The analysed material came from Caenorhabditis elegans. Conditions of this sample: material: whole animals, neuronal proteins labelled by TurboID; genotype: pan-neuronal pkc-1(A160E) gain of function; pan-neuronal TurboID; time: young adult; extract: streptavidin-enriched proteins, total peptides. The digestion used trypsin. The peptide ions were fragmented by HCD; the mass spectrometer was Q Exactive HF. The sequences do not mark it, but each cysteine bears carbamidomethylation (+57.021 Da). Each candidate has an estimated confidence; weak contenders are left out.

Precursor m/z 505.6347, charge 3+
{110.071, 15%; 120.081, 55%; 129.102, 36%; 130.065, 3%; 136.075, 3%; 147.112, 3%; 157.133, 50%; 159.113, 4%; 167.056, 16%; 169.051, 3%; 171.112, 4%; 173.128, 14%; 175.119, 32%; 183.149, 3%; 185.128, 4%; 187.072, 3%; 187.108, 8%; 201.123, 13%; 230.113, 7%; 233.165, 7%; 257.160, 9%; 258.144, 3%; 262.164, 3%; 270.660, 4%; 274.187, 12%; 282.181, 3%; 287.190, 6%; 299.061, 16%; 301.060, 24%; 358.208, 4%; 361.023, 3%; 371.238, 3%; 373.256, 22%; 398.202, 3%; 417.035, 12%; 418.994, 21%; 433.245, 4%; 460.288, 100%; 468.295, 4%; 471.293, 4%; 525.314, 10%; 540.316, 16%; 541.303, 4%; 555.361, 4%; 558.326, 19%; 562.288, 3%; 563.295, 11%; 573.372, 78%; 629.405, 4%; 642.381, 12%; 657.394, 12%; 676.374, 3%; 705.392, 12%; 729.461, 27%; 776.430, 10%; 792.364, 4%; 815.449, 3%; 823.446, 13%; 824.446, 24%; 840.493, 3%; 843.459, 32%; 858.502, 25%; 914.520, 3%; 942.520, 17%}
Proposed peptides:
1) KITQSVEGVLSVVR, probability 0.99
PTMs: none
Molecular formula: C66H119N19O21
Monoisotopic mass: 1513.8828 Da
Explained intensity: 53%
Backbone bonds with an ion: 10 of 13
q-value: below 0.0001
Source protein: Protein sleepless (C15H9.9, Q18032)
Observed mass: 1513.882 Da
Order not shown by the fragments: K1-Q4
Labelled peaks: int SV-CO at 159.113, int LS-CO at 173.128, y1+ at 175.119, int EG at 187.072, int SV at 187.108, int LS at 201.123, int TQ at 230.113, y2-NH3+ at 257.160, b5-H2O++ at 270.660, y2+ at 274.187, y5++ at 287.190, y3+ at 373.256, y4+ at 460.288, b4+ at 471.293, b5-H2O+ at 540.316, b5-NH3+ at 541.303, y5-H2O+ at 555.361, b5+ at 558.326, y5+ at 573.372, b6+ at 657.394, y7+ at 729.461, y8-H2O+ at 840.493, b8+ at 843.459, y8+ at 858.502, b9+ at 942.520
Apparently also in the isolation window: RFEPFDSLGPPVR/3 at m/z 506.27, with y3+ at 371.238, y4+ at 468.295, y5+ at 525.314, b6+ at 792.364